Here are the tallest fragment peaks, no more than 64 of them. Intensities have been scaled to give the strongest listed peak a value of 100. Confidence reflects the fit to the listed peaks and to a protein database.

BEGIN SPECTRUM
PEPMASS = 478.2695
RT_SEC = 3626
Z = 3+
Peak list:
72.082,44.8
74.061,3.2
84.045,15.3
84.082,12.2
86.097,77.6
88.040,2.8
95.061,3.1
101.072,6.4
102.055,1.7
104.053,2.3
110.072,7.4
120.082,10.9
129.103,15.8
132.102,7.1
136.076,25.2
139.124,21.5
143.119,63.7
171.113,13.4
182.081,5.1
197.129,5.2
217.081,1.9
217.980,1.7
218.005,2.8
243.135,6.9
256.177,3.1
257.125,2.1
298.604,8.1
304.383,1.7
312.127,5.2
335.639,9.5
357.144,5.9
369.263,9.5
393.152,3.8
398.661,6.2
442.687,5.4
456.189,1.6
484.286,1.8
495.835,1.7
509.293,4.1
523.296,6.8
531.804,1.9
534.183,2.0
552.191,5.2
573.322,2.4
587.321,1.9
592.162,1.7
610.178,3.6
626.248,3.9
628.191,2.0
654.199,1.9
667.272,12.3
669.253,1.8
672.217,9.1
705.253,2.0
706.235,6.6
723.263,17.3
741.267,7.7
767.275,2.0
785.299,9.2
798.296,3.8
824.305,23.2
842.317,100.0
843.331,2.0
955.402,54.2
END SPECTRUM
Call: RVIDRELYQQL
Posterior probability: 95%
Modifications: none; Molecular formula: C63H105N19O19; Error: +2.3 ppm; Intensity explained: 30%; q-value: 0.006; Protein: Plectin (PLEC, Q15149); Taxon: Homo sapiens; Residues the ladder does not order: R1-V2, R5-Y8
Peaks accounted for:
y1 132.10
b2 256.18
b3 369.26
b4 484.29
b8²⁺ 523.30
b9²⁺ 587.32
y2-NH3 243.14
immonium V 72.08
immonium E-H2O 84.05
immonium L/I 86.10
immonium D 88.04
immonium Q 101.07
immonium E 102.06
immonium Y 136.08

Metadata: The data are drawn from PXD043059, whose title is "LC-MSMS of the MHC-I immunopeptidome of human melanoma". Sample from Homo sapiens. Recorded for this sample: extract: MHC class I immunoprecipitated peptides. The peptides went into the measurement without being digested by a protease. The spectra were recorded on orbitrap.